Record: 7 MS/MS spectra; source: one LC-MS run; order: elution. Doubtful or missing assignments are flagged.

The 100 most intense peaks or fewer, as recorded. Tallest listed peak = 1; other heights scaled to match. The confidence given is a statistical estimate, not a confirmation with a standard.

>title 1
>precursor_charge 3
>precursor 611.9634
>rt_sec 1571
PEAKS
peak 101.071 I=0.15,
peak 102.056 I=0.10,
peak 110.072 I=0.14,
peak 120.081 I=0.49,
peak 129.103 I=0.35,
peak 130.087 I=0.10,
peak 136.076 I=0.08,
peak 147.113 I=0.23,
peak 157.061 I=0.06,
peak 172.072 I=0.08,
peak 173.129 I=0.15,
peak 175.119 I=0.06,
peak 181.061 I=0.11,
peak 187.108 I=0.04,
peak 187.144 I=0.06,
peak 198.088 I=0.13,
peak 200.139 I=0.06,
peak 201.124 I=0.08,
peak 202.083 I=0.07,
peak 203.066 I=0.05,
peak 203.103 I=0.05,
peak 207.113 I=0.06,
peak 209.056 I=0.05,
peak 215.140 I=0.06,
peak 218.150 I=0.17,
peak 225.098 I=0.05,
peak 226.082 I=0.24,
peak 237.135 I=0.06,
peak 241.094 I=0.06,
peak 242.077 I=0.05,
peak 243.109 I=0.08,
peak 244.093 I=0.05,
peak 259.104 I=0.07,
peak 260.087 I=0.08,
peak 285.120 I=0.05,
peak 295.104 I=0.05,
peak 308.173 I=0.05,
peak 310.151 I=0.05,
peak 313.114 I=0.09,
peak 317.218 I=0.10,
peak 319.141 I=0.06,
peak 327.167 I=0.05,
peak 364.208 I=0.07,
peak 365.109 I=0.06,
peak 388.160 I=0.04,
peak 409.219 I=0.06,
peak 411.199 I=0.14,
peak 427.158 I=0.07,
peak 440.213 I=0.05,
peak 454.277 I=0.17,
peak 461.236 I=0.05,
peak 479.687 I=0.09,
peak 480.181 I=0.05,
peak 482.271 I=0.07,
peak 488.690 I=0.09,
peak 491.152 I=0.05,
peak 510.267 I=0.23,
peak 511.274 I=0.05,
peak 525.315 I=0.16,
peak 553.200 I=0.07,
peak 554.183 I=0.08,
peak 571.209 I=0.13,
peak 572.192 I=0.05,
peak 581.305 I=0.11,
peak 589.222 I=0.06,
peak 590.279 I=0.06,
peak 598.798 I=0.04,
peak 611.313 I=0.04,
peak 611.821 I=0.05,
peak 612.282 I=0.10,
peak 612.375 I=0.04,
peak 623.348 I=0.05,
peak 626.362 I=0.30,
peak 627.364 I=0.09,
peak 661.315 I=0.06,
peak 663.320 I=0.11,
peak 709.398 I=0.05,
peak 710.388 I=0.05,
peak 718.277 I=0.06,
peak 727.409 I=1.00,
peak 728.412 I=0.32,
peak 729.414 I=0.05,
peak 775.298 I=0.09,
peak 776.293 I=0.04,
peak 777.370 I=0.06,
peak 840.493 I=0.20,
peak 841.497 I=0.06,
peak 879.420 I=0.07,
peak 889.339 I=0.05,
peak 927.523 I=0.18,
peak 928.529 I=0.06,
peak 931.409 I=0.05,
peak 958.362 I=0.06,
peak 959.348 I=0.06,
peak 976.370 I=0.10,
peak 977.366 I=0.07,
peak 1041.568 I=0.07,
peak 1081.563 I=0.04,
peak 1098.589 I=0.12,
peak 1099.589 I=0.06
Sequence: QNSN(deam)GSFGNSITTAHVAK (high)
Precursor mass error: +1.7 ppm
Precursor neutral mass: 1832.868 Da
Peaks accounted for:
m/z 727.41: y7
m/z 120.08: imm F
m/z 129.10: y1-H2O
m/z 728.41: y7 13C
m/z 626.36: y6
m/z 226.08: b2-NH3
m/z 147.11: y1
m/z 840.49: y8
m/z 927.52: y9
m/z 454.28: y4
m/z 218.15: y2
m/z 525.32: y5
m/z 101.07: a1
m/z 110.07: imm H
m/z 411.20: internal-TTAH
m/z 571.21: b6-H2O
m/z 1098.59: y11
m/z 317.22: y3
m/z 976.37: b10-H2O
m/z 130.09: y1-NH3
m/z 775.30: b8-H2O
m/z 313.11: b3-NH3
m/z 627.36: y6 13C
m/z 172.07: internal-GN
m/z 243.11: b2
m/z 260.09: internal-SN(deam)G
m/z 201.12: y2-NH3
m/z 259.10: internal-GNS
m/z 364.21: y7++
m/z 427.16: b4-H2O
m/z 1041.57: y10
m/z 202.08: internal-NS
m/z 977.37: b10-H2O 13C
m/z 319.14: internal-FGN
m/z 718.28: b7-H2O
m/z 200.14: y2-H2O
m/z 237.14: internal-HV
m/z 409.22: internal-TAHV
m/z 215.14: internal-IT
m/z 589.22: b6
m/z 841.50: y8 13C
m/z 241.09: internal-GNS-H2O
m/z 1099.59: y11 13C
m/z 187.14: internal-IT-CO
m/z 928.53: y9 13C
m/z 203.10: internal-TT
m/z 225.10: b2-H2O
m/z 709.40: y7-H2O
m/z 889.34: b9-H2O
m/z 308.17: internal-AHV
m/z 710.39: y7-NH3
m/z 729.41: y7 13C2
m/z 572.19: b6-NH3
m/z 310.15: internal-TAH
m/z 203.07: internal-SN(deam)
m/z 242.08: internal-SN(deam)G-H2O
m/z 1081.56: y11-NH3

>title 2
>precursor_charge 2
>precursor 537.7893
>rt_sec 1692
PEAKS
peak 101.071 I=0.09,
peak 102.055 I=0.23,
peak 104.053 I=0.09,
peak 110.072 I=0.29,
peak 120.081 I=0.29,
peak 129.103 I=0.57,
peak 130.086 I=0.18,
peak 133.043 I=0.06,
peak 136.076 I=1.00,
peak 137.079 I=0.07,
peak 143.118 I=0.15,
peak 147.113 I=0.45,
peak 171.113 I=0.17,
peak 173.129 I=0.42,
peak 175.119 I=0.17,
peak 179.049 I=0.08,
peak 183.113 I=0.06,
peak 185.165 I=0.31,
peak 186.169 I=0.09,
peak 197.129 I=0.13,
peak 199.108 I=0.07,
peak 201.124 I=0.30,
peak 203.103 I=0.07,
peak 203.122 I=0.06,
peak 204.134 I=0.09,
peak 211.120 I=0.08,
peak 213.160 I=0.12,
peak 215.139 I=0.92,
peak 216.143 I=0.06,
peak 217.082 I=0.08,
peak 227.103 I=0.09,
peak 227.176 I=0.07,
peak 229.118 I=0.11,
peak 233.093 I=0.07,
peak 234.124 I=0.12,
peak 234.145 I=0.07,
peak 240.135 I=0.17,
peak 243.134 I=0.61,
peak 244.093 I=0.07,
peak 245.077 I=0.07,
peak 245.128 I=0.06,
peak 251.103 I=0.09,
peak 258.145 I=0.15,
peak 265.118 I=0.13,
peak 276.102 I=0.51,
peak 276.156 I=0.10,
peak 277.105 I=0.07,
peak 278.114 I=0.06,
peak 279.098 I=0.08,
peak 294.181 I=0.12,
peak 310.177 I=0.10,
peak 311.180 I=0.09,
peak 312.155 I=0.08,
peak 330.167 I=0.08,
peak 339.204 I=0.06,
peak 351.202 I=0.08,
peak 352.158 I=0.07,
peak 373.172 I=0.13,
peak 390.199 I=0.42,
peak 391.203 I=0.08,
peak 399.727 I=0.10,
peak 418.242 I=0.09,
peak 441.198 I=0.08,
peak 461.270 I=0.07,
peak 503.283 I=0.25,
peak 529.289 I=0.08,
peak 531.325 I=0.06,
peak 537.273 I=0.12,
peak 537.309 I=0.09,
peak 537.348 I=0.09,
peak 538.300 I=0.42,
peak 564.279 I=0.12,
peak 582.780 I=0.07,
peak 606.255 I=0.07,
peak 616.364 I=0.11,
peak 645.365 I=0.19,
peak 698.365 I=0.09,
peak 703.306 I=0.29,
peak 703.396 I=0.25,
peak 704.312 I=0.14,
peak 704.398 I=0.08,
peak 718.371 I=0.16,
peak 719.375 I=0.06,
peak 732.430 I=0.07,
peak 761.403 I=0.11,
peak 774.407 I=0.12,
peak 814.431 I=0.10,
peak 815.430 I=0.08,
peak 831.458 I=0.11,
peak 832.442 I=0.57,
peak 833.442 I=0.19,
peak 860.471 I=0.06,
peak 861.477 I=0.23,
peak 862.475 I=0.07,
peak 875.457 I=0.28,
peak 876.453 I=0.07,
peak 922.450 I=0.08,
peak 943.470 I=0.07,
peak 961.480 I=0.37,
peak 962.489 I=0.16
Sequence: IEESLINEK (very high)
Precursor mass error: +3.3 ppm
Precursor neutral mass: 1073.564 Da
Peaks accounted for:
m/z 215.14: a2
m/z 243.13: b2
m/z 832.44: y7
m/z 129.10: y1-H2O
m/z 147.11: y1
m/z 390.20: y3
m/z 961.48: y8
m/z 703.40: y6
m/z 503.28: y4
m/z 102.06: imm E
m/z 833.44: y7 13C
m/z 130.09: y1-NH3
m/z 962.49: y8 13C
m/z 258.15: y2-H2O
m/z 373.17: y3-NH3
m/z 616.36: y5
m/z 814.43: y7-H2O
m/z 276.16: y2
m/z 391.20: y3 13C
m/z 815.43: y7-H2O 13C
m/z 312.16: internal-ESL-H2O
m/z 704.40: y6 13C
m/z 441.20: b4-H2O
m/z 330.17: internal-ESL
m/z 943.47: y8-H2O
m/z 216.14: a2 13C

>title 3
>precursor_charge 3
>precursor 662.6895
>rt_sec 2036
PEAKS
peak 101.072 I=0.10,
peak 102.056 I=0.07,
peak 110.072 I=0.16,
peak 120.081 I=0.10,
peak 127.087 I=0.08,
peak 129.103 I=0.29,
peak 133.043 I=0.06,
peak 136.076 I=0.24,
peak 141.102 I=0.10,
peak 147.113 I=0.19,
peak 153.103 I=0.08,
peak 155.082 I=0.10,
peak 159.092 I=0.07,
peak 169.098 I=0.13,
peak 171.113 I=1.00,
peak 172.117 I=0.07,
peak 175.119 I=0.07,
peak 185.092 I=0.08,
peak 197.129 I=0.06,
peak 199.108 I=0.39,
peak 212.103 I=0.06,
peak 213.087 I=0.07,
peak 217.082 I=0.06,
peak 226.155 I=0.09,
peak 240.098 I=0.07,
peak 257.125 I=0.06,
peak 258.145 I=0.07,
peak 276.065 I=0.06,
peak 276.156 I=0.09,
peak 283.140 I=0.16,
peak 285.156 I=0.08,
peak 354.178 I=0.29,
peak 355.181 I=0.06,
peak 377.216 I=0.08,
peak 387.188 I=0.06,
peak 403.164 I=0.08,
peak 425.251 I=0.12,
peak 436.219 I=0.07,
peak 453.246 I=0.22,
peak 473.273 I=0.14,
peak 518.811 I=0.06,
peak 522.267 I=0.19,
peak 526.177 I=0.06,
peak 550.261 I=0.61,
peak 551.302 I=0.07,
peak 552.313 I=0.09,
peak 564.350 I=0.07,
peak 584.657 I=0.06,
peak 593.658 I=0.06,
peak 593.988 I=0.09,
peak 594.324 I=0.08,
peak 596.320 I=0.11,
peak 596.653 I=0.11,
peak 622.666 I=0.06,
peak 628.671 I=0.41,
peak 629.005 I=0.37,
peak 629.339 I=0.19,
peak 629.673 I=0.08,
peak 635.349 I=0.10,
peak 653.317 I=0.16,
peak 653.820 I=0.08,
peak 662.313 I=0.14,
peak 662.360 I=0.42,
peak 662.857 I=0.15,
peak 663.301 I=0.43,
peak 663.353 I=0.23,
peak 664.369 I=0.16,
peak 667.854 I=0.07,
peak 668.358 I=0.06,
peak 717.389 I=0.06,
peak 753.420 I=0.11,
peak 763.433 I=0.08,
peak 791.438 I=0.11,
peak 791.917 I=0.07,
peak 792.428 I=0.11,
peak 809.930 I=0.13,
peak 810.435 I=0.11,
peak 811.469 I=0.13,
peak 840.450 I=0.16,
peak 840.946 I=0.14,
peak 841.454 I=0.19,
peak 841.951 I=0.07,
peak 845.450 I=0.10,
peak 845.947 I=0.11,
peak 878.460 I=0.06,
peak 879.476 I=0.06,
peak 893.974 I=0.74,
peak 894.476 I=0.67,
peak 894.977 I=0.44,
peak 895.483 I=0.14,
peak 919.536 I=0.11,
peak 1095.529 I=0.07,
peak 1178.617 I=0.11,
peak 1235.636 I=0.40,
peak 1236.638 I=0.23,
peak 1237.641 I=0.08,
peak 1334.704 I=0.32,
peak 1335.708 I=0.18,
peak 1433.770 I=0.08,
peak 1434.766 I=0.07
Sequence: GILGGPGLPGKDGFNGSKGEK isolated at M+1 (very low); KFEFVVQIEMSQTGLTK isolated at M+1 (very low)
More than one sequence is compatible with the scan.
Precursor neutral mass: 1985.047 Da (M+1 peak)
Peaks accounted for for the leading candidate:
m/z 171.11: b2
m/z 129.10: y1-H2O
m/z 147.11: y1
m/z 120.08: imm F
m/z 276.16: y2
m/z 552.31: b7
m/z 153.10: b2-H2O
m/z 102.06: imm E
m/z 172.12: b2 13C
m/z 258.15: y2-H2O
m/z 551.30: b13-H2O++

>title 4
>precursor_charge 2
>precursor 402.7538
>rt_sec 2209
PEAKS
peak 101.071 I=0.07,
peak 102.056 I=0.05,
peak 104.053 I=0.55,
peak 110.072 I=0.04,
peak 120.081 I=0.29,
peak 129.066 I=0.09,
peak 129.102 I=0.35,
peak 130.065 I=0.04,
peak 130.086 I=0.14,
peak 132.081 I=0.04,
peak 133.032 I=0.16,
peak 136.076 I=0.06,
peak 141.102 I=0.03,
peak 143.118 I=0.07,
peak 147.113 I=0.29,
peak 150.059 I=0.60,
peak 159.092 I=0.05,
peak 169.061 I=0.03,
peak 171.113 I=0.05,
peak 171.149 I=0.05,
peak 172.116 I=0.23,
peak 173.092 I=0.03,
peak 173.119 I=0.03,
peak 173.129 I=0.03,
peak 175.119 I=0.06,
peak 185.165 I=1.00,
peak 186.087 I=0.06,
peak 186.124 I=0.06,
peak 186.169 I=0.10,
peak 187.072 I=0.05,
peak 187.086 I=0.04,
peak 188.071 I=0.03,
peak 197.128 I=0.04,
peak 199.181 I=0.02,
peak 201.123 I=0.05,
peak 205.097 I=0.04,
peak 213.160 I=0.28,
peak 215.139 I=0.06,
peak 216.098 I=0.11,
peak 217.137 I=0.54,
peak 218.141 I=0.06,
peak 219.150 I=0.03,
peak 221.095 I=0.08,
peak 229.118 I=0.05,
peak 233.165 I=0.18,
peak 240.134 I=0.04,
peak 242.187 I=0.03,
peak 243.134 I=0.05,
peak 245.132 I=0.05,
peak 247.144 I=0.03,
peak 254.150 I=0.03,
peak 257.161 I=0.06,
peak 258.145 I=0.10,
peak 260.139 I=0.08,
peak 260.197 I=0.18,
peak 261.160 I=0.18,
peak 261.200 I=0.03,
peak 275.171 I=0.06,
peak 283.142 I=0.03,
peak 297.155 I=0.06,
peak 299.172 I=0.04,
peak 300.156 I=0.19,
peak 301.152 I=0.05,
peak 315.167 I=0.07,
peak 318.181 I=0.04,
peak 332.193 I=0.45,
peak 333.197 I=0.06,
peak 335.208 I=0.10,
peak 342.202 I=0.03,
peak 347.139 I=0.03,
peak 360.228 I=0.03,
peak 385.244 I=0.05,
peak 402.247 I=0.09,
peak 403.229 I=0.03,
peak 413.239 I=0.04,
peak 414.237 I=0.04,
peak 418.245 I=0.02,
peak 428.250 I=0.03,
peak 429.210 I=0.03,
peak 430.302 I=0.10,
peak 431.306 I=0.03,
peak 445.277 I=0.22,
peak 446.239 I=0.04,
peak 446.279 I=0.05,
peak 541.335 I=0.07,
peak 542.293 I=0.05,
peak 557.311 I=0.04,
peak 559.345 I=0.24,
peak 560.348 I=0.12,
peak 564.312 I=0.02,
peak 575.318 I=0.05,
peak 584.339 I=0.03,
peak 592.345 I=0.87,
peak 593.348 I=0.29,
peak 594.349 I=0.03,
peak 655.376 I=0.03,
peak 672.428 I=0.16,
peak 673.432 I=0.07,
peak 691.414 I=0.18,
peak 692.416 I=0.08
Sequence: LVFLGQK (very high)
Precursor mass error: +3.1 ppm
Precursor neutral mass: 803.493 Da
Peaks accounted for:
m/z 185.17: a2
m/z 592.35: y5
m/z 332.19: y3
m/z 129.10: y1-H2O
m/z 147.11: y1
m/z 593.35: y5 13C
m/z 120.08: imm F
m/z 213.16: b2
m/z 445.28: y4
m/z 691.41: y6
m/z 130.09: y1-NH3
m/z 258.15: y2-NH3
m/z 186.17: a2 13C
m/z 692.42: y6 13C
m/z 101.07: imm Q
m/z 315.17: y3-NH3
m/z 275.17: y2
m/z 257.16: y2-H2O
m/z 333.20: y3 13C
m/z 446.28: y4 13C
m/z 575.32: y5-NH3
m/z 299.17: internal-LGQ
m/z 318.18: internal-FLG
m/z 446.24: internal-FLGQ
m/z 360.23: b3
m/z 594.35: y5 13C2
m/z 428.25: y4-NH3

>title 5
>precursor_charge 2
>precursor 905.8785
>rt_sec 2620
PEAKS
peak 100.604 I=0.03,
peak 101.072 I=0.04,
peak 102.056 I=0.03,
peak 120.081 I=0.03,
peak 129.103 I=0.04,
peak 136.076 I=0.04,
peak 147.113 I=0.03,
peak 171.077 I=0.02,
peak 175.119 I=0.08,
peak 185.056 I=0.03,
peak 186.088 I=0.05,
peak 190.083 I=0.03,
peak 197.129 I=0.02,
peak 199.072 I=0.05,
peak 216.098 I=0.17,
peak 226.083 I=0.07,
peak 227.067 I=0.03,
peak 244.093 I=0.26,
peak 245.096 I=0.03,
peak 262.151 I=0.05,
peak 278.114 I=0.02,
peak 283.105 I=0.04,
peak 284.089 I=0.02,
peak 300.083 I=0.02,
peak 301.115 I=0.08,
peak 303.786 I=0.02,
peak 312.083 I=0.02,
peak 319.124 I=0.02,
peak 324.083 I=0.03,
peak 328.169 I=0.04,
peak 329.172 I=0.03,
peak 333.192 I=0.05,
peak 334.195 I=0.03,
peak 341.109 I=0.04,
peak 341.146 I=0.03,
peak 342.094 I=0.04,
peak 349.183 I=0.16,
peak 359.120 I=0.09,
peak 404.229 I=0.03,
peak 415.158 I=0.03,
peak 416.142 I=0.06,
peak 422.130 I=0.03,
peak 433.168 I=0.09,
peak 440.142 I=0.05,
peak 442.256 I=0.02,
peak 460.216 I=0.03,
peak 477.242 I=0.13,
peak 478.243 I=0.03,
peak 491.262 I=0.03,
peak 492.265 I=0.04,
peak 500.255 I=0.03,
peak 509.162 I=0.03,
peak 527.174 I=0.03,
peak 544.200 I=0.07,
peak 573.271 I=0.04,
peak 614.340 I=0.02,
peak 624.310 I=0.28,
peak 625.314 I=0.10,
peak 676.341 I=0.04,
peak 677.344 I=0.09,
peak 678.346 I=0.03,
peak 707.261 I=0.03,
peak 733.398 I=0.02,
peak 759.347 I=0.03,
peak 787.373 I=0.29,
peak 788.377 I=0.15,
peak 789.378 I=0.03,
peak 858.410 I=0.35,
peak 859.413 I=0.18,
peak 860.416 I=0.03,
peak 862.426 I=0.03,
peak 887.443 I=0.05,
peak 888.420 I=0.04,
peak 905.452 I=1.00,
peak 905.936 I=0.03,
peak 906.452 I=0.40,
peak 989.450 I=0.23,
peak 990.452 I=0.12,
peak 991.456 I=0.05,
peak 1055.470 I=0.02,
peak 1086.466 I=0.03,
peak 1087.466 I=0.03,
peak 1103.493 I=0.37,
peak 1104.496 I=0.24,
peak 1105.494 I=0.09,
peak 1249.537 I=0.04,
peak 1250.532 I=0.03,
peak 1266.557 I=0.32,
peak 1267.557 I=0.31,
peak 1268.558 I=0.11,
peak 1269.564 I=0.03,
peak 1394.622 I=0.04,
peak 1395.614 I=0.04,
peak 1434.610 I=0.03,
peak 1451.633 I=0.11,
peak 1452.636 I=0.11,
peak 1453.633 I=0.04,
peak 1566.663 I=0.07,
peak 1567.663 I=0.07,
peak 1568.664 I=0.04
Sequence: NEDGQYNMAYFQSSR isolated at M+1 (very high)
Precursor neutral mass: 1809.742 Da (M+1 peak)
Peaks accounted for:
m/z 1103.49: y9
m/z 858.41: y7
m/z 1266.56: y10
m/z 1267.56: y10 13C
m/z 787.37: y6
m/z 624.31: y5
m/z 244.09: b2
m/z 1104.50: y9 13C
m/z 989.45: y8
m/z 859.41: y7 13C
m/z 216.10: a2
m/z 349.18: y3
m/z 788.38: y6 13C
m/z 477.24: y4
m/z 990.45: y8 13C
m/z 1268.56: y10 13C2
m/z 1452.64: y12 13C
m/z 1451.63: y12
m/z 625.31: y5 13C
m/z 1105.49: y9 13C2
m/z 359.12: b3
m/z 301.12: internal-DGQ
m/z 175.12: y1
m/z 226.08: b2-H2O
m/z 544.20: b5
m/z 1567.66: y13 13C
m/z 1566.66: y13
m/z 416.14: b4
m/z 262.15: y2
m/z 186.09: internal-GQ
m/z 991.46: y8 13C2
m/z 1395.61: y11 13C
m/z 1249.54: y10-NH3
m/z 1394.62: y11
m/z 1453.63: y12 13C2
m/z 342.09: b3-NH3
m/z 341.11: b3-H2O
m/z 1568.66: y13 13C2
m/z 136.08: imm Y
m/z 101.07: imm Q
m/z 860.42: y7 13C2
m/z 527.17: b5-NH3
m/z 245.10: b2 13C
m/z 1434.61: y12-NH3
m/z 460.22: y4-NH3
m/z 102.06: imm E
m/z 227.07: b2-NH3
m/z 1086.47: y9-NH3
m/z 478.24: y4 13C
m/z 789.38: y6 13C2
m/z 707.26: b6
m/z 1269.56: y10 13C3
m/z 120.08: imm F
m/z 1087.47: y9-NH3 13C
m/z 1250.53: y10-NH3 13C
m/z 278.11: internal-YN

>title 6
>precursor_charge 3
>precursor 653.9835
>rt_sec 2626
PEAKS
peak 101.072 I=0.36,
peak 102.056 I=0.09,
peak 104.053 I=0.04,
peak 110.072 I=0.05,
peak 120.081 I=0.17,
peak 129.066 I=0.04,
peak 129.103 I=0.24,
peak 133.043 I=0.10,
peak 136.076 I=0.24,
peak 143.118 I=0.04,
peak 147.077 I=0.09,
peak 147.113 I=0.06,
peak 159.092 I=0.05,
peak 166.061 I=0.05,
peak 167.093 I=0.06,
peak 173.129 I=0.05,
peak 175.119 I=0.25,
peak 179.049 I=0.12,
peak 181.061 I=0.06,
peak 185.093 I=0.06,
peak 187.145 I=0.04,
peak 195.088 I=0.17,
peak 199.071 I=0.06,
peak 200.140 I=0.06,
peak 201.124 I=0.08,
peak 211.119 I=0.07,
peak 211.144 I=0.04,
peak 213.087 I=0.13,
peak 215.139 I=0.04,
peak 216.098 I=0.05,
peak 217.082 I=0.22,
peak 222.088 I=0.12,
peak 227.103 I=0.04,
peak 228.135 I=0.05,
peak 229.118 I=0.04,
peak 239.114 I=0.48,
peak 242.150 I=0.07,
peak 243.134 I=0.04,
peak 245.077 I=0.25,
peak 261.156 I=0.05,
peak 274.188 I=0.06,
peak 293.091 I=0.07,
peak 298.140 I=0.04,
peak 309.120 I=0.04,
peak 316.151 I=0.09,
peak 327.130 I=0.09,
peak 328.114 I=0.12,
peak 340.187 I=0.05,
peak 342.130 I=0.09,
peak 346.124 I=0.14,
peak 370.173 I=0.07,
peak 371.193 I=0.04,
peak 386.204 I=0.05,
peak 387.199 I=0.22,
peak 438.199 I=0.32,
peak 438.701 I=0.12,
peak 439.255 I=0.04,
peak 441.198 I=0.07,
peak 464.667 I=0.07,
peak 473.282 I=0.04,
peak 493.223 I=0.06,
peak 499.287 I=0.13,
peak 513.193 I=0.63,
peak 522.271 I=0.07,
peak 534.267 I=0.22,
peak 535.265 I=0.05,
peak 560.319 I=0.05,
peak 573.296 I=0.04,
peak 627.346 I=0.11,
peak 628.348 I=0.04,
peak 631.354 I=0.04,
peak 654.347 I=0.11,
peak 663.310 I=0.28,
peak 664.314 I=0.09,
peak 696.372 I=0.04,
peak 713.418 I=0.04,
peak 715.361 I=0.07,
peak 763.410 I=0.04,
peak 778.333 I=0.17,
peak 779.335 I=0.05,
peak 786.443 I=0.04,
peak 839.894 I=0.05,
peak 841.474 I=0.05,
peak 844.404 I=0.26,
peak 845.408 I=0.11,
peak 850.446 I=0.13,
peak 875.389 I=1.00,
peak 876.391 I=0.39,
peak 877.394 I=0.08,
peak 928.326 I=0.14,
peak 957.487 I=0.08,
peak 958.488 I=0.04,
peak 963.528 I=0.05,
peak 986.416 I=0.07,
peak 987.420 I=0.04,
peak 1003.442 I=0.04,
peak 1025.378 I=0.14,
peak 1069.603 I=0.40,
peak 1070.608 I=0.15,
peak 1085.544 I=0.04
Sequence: DETIKQELQPDEFPDR (very high)
Precursor mass error: +3.3 ppm
Precursor neutral mass: 1958.929 Da
Peaks accounted for:
m/z 875.39: y7
m/z 876.39: y7 13C
m/z 101.07: imm Q
m/z 438.20: y7++
m/z 663.31: y5
m/z 844.40: b7
m/z 245.08: b2
m/z 175.12: y1
m/z 217.08: a2
m/z 387.20: y3
m/z 534.27: y4
m/z 778.33: y6
m/z 120.08: imm F
m/z 346.12: b3
m/z 499.29: internal-IKQE
m/z 438.70: y7++ 13C
m/z 328.11: b3-H2O
m/z 845.41: b7 13C
m/z 664.31: y5 13C
m/z 342.13: internal-PDE
m/z 102.06: imm E
m/z 957.49: b8
m/z 877.39: y7 13C2
m/z 370.17: y3-NH3
m/z 986.42: y8-NH3
m/z 715.36: b6
m/z 441.20: b4-H2O
m/z 493.22: y8-H2O++
m/z 779.34: y6 13C
m/z 535.27: y4 13C
m/z 386.20: internal-KQE
m/z 958.49: b8 13C
m/z 987.42: y8-NH3 13C
m/z 1003.44: y8
m/z 1085.54: b9
m/z 371.19: internal-QEL

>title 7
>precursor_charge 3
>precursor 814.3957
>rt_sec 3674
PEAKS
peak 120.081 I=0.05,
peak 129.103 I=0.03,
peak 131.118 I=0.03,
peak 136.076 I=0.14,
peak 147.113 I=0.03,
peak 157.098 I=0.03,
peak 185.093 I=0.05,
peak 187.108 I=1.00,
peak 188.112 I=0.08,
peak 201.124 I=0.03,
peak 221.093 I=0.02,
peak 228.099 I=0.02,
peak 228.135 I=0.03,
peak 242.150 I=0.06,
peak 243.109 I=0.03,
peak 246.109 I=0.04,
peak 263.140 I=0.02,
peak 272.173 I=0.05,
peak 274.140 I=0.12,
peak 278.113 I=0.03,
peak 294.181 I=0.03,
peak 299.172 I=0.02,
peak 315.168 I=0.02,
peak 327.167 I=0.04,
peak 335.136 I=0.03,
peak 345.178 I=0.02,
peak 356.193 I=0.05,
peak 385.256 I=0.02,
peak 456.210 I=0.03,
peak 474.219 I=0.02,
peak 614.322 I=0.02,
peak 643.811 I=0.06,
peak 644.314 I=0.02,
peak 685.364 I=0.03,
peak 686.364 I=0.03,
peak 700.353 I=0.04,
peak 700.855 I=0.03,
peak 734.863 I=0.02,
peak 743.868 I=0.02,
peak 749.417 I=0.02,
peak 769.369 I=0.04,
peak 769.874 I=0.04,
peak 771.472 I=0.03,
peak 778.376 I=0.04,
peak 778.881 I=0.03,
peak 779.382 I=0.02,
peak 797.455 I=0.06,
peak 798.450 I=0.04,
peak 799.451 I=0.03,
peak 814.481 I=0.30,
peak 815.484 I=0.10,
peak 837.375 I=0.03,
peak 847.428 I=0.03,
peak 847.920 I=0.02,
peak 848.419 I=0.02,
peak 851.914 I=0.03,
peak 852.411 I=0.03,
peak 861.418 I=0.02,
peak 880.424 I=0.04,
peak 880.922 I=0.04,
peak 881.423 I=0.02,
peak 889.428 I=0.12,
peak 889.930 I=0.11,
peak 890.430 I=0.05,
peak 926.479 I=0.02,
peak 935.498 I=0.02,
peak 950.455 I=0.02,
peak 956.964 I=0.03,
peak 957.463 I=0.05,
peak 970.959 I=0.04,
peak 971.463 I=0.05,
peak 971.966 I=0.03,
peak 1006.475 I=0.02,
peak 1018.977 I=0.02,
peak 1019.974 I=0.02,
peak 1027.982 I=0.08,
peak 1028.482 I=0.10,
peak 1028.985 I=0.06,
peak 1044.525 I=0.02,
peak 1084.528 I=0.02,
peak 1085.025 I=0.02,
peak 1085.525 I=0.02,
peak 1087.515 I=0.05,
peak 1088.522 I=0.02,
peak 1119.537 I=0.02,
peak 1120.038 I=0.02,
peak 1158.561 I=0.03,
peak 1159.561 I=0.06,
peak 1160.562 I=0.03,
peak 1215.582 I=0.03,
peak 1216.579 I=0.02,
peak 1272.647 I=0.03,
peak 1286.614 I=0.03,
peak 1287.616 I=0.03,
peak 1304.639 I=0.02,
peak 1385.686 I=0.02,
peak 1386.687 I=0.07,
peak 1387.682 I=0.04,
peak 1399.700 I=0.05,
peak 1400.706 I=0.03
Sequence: SGTVEPHELHQALSSFGYNLSPA (very high)
Precursor mass error: -0.3 ppm
Precursor neutral mass: 2440.165 Da
Peaks accounted for:
m/z 187.11: y2
m/z 136.08: imm Y
m/z 889.43: b17++
m/z 274.14: y3
m/z 889.93: b17++ 13C
m/z 1028.48: b19++ 13C
m/z 188.11: y2 13C
m/z 1027.98: b19++
m/z 643.81: b12++
m/z 1028.99: b19++ 13C2
m/z 185.09: internal-SP
m/z 1399.70: b13
m/z 120.08: imm F
m/z 890.43: b17++ 13C2
m/z 1087.52: b10
m/z 971.46: b18++ 13C
m/z 700.35: b13++
m/z 327.17: b4-H2O
m/z 246.11: b3
m/z 880.42: b17-H2O++
m/z 880.92: b17-H2O++ 13C
m/z 970.96: b18++
m/z 778.38: b15-H2O++
m/z 228.14: internal-NL
m/z 700.86: b13++ 13C
m/z 851.91: b16-H2O++
m/z 278.11: internal-YN
m/z 1286.61: b12
m/z 335.14: internal-GYN
m/z 201.12: internal-TV
m/z 456.21: b5-H2O
m/z 852.41: b16-H2O++ 13C
m/z 971.97: b18++ 13C2
m/z 1400.71: b13 13C
m/z 1287.62: b12 13C
m/z 157.10: internal-SP-CO
m/z 778.88: b15-H2O++ 13C
m/z 837.38: b8
m/z 1215.58: b11
m/z 950.46: b9
m/z 221.09: internal-GY
m/z 1085.53: b20++ 13C2
m/z 644.31: b12++ 13C
m/z 1119.54: b21-NH3++
m/z 1084.53: b20++
m/z 881.42: b17-H2O++ 13C2
m/z 345.18: b4
m/z 1085.03: b20++ 13C
m/z 228.10: b3-H2O
m/z 474.22: b5
m/z 779.38: b15-H2O++ 13C2
m/z 743.87: b14++
m/z 315.17: internal-NLS
m/z 1088.52: b10 13C
m/z 1216.58: b11 13C
m/z 734.86: b14-H2O++
m/z 1018.98: b19-H2O++
m/z 1120.04: b21-NH3++ 13C

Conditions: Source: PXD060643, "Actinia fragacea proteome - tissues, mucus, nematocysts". Sample from Actinia fragacea. The sample: extract: SDT buffer protein extract, trypsin digest. The proteins had been digested by trypsin. Data were collected with HCD fragmentation on Q Exactive HF.